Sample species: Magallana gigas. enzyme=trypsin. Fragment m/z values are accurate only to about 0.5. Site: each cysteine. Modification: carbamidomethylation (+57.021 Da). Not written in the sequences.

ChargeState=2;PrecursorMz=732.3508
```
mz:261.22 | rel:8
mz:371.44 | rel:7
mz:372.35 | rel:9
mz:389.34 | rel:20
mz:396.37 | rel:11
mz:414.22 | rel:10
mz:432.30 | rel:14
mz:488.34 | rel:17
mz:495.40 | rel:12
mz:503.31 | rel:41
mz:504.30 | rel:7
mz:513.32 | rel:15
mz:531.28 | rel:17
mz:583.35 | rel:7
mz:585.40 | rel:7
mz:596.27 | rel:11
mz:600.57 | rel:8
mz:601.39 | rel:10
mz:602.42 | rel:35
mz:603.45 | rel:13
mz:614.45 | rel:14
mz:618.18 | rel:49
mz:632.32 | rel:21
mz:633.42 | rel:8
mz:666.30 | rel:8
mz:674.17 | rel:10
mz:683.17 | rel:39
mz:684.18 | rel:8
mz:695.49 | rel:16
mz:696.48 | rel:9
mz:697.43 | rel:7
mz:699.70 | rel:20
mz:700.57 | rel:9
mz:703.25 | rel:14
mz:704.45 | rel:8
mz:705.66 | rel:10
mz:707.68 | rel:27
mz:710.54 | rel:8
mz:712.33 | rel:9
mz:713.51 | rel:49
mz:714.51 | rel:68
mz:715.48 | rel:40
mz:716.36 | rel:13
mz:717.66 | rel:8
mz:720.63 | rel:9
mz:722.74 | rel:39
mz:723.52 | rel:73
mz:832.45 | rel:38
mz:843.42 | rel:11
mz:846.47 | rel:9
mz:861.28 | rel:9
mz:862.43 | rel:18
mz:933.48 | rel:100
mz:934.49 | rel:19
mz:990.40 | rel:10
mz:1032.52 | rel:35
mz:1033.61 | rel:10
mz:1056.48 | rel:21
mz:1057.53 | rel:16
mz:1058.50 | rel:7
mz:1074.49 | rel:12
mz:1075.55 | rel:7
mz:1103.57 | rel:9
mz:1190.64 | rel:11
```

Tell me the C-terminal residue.
R = arginine.

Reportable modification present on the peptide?
The answer is no.

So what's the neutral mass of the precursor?
It is 1462.687 Da, since (m/z − 1.00728) × 2 gives that value.

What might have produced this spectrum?
SSVSAVTVDDAQER
Certainty: high

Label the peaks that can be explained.
933.48 (y8); 723.52 (precursor-H2O^2+); 618.18 (y5); 713.51 (b8-H2O); 503.31 (y4); 832.45 (y7); 1032.52 (y9); 632.32 (b7); 934.49 (y8 isotope); 531.28 (b6); 513.32 (b6-H2O); 432.30 (y3 or b5); 614.45 (b7-H2O); 1190.64 (y11); 1033.61 (y9 isotope); 601.39 (y5-NH3); 414.22 (b5-H2O or y3-H2O); 1103.57 (y10); 846.47 (b9); 633.42 (b7 isotope); 504.30 (y4 isotope)

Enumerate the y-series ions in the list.
y4, y5, y7, y8, y9, y10 and y11.

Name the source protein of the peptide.
28S ribosomal protein S30, mitochondrial (CGI_10026988, K1QT41), residues 24 to 37 (shared; other genes: 1).

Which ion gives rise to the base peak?
For m/z 933.48, the assignment is y8: the last 8 residues (TVDDAQER), charge 1+.